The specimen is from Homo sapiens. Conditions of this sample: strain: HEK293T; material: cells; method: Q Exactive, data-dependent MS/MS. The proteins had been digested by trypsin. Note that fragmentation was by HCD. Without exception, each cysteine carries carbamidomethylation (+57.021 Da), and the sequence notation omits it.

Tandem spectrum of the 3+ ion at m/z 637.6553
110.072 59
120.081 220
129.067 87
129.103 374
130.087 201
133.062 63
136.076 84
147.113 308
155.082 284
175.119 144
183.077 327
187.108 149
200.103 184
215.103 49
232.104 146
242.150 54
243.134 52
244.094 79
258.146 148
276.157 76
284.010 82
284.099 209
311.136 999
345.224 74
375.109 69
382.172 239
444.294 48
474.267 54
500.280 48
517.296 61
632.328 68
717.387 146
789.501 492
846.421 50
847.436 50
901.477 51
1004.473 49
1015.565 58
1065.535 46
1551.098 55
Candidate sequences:
1) [-17.0265]-QAQAEDALRVDVDQLEK	secure
Mods: cyclisation to pyroglutamate on the N-terminus
Formula: C80H131N23O31
Theoretical neutral mass: 1909.9381 Da
Explained intensity: 62%
Cleavages seen: 8 of 16
Source protein: Centromere protein X (CENPX, A8MT69)
Taxon: Homo sapiens
Precursor neutral mass: 1909.944 Da
Fragment ions: 147.113 y1 | 276.157 y2 | 517.296 y4 | 632.328 y5 | 846.421 y7 | 183.077 b2 | 311.136 b3 | 382.172 b4 | 1065.535 b10 | 129.103 y1-H2O | 130.087 y1-NH3 | 258.146 y2-H2O | 155.082 a2 | 187.108 internal VD-CO | 200.103 internal AQ | 215.103 internal VD | 242.150 internal QL | 243.134 internal LE | 244.094 internal DQ